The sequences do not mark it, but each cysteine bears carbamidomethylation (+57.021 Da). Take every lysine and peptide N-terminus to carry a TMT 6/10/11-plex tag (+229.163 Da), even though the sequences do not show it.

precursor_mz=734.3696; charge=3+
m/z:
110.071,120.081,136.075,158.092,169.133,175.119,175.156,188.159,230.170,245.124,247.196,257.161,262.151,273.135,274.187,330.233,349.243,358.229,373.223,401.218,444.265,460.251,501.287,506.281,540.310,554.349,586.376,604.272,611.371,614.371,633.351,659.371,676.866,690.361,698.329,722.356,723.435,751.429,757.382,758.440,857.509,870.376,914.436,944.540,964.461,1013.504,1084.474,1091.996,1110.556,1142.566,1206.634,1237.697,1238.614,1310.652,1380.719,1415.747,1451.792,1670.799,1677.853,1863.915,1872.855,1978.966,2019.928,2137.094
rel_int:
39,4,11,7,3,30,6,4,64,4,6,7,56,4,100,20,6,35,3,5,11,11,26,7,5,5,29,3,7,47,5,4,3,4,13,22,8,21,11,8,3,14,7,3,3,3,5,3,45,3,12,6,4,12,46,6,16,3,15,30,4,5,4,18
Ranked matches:
  FETDKWDVM[Oxidation]DADVR [0.99]
Calculated monoisotopic mass: 2200.0876 Da; Precursor mass error: -0.3 ppm; Explained intensity: 42%; Backbone bonds with an ion: 8 of 13; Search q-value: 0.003; Observed mass: 2200.087 Da; Stretches of unproven order: F1-E2, T3-D4, V8-D10, A11-D12
Peak labels:
  274.187 y2
  230.170 intact tag
  1380.719 b7
  175.119 y1
  1863.915 b12-CH4SO
  722.356 b4
  1677.853 b10-CH4SO
  757.382 y7-CH4SO
  460.251 y4
  758.440 int KWDV
  506.281 b2
  158.092 y1-NH3
  257.161 y2-NH3
  349.243 a1
  1415.747 y10-CH4SO
  540.310 b5++
  633.351 b6++
  120.081 Imm-F
  659.371 int DKW
  964.461 b12++

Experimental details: The protease used was trypsin. Which instrument? Orbitrap Fusion Lumos.